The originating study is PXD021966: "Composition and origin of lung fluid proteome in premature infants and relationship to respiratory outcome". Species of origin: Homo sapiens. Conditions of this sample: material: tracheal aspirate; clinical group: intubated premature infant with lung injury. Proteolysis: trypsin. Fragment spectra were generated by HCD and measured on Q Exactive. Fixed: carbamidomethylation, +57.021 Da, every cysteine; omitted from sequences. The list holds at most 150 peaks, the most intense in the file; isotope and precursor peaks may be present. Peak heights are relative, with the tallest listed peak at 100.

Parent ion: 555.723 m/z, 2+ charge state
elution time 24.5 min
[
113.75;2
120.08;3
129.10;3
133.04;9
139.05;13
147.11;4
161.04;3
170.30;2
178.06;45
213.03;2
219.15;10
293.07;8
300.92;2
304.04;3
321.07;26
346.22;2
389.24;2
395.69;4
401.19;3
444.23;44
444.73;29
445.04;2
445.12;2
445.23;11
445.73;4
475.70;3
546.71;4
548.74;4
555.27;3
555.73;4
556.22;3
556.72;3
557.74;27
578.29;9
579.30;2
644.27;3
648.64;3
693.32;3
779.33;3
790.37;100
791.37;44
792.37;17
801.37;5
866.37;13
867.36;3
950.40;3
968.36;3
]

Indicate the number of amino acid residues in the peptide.
It contains 9 residues.

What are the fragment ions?
y7 at 790.37, y7 13C at 791.37, b2 at 321.07, y7 13C2 at 792.37, a1 at 133.04, y5 at 578.29, a2 at 293.07, parent-H2O++ at 546.71, y1 at 147.11, y7++ at 395.69, y8++ at 475.70, internal-PDTCGI at 644.27, y8 at 950.40, y1-H2O at 129.10, y6 at 693.32, y5 13C at 579.30

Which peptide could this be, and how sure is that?
CCPDTCGIK (confidence 0.99)

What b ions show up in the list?
b2.

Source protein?
Antileukoproteinase (SLPI, P03973), residues 63 to 71.